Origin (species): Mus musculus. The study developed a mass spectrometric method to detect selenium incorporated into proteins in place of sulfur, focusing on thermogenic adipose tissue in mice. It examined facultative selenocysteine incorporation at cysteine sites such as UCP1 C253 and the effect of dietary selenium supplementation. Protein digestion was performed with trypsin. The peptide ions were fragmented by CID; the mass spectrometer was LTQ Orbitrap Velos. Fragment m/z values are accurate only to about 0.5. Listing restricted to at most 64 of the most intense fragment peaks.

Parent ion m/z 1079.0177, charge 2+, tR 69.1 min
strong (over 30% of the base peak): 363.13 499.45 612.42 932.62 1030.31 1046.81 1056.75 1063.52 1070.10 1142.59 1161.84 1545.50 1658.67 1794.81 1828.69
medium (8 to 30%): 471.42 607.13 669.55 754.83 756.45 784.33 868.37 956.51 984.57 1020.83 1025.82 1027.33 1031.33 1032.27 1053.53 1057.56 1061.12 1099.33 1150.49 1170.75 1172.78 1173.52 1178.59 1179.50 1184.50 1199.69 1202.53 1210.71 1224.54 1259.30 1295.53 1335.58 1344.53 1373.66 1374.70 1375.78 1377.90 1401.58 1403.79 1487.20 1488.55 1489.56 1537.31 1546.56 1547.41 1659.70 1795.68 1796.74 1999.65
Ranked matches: {"(tmt)-VGLIGSC(nem)TNSSYE(me)DMGR": "75%", "(tmt)-VGLIGSC(nem)TNSSYED(me)MGR": "10%"}
Same sequence; the site is what is uncertain.
Source protein: Aconitate hydratase, mitochondrial (Aco2, Q99KI0); Species: Mus musculus; Neutral mass: 2156.021 Da
Explained peaks under the best match:
ion	m/z
y3 +MGR	363.13
y6 +YE(me)D	784.33
y10	1173.52
y11 +C(nem)	1401.58
y12 +S	1488.55
y13 +G	1545.50
y14 +I	1658.67
y16 +GL	1828.69
b3 +(tmt)-VGL	499.45
b4 +I	612.42
b5 +G	669.55
b6 +S	756.45
b7 +C(nem)	984.57
b9 +TN	1199.69
b11 +SS	1373.66
b14 +YE(me)D	1794.81
a3	471.42
a7	956.51
precursor-H2O²⁺	1070.10
y12 iso1	1489.56
y13 iso1	1546.56
y14 iso1	1659.70
b14 iso1	1795.68